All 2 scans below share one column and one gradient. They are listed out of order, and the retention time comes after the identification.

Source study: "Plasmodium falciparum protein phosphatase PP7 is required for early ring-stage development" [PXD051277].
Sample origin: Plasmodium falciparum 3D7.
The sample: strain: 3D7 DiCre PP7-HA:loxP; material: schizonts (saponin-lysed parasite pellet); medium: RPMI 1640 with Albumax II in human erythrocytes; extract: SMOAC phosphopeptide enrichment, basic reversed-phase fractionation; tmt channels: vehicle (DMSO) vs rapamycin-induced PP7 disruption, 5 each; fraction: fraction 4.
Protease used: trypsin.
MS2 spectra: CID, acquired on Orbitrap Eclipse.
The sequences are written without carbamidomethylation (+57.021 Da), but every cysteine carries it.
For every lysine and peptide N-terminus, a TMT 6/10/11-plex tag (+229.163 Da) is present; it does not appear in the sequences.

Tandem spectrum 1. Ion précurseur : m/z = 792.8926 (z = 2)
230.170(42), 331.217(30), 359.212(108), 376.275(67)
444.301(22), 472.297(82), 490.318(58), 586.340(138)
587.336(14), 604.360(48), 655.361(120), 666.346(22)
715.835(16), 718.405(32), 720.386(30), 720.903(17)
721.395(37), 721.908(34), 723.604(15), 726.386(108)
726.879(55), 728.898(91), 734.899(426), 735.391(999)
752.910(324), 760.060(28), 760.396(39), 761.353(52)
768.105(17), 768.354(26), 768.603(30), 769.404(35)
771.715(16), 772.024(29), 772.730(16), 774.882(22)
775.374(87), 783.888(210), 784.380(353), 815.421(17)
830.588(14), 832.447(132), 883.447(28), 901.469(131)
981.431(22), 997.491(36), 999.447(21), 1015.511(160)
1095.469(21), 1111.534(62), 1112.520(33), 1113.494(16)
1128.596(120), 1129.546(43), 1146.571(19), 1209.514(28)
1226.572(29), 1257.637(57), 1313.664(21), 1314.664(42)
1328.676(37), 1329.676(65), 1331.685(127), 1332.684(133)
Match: ELNS(ph)NNNNK
How sure: 0.99
Matched peaks: 376.275 = y1, 490.318 = y2, 604.360 = y3, 718.405 = y4, 832.447 = y5, 999.447 = y6, 1113.494 = y7, 1226.572 = y8, 359.212 = b1, 472.297 = b2, 586.340 = b3, 981.431 = b6, 1095.469 = b7, 1209.514 = b8, 587.336 = y3-NH3, 815.421 = y5-NH3, 901.469 = y6-H3PO4, 1015.511 = y7-H3PO4, 1128.596 = y8-H3PO4, 655.361 = b4-H3PO4, 769.404 = b5-H3PO4, 883.447 = b6-H3PO4, 997.491 = b7-H3PO4, 1111.534 = b8-H3PO4, 331.217 = a1, 444.301 = a2, 783.888 = p-H2O++, 784.380 = p-NH3++, 230.170 = whole tag
tR = 32.9 min

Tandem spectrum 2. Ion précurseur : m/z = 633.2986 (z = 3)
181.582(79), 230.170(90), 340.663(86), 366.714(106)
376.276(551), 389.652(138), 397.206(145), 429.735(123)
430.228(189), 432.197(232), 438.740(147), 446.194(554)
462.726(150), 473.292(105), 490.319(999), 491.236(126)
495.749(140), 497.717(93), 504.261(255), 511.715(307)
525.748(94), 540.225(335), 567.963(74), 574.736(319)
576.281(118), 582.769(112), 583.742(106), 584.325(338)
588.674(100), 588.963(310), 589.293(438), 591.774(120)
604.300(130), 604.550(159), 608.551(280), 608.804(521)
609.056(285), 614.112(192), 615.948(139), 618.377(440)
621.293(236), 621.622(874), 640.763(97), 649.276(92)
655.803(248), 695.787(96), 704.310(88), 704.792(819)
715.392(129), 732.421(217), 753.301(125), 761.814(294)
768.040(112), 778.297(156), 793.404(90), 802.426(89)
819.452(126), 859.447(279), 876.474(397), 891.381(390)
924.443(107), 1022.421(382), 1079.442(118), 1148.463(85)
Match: S(ph)HEDIMGSNQNK
How sure: 0.99
Matched peaks: 376.276 = y1, 490.319 = y2, 618.377 = y3, 732.421 = y4, 366.714 = y4++, 819.452 = y5, 876.474 = y6, 438.740 = y6++, 504.261 = y7++, 778.297 = b4, 389.652 = b4++, 891.381 = b5, 446.194 = b5++, 1022.421 = b6, 511.715 = b6++, 1079.442 = b7, 540.225 = b7++, 583.742 = b8++, 640.763 = b9++, 704.792 = b10++, 761.814 = b11++, 473.292 = y2-NH3, 715.392 = y4-NH3, 802.426 = y5-NH3, 859.447 = y6-NH3, 429.735 = y6-H2O++, 430.228 = y6-NH3++, 495.749 = y7-NH3++, 340.663 = b4-H3PO4++, 793.404 = b5-H3PO4, 397.206 = b5-H3PO4++, 924.443 = b6-H3PO4, 462.726 = b6-H3PO4++, 491.236 = b7-H3PO4++, 1148.463 = b8-H2O, 574.736 = b8-H2O++, 591.774 = b9-H3PO4++, 655.803 = b10-H3PO4++, 695.787 = b10-H2O++, 753.301 = b11-NH3++, 230.170 = whole tag
tR = 38.7 min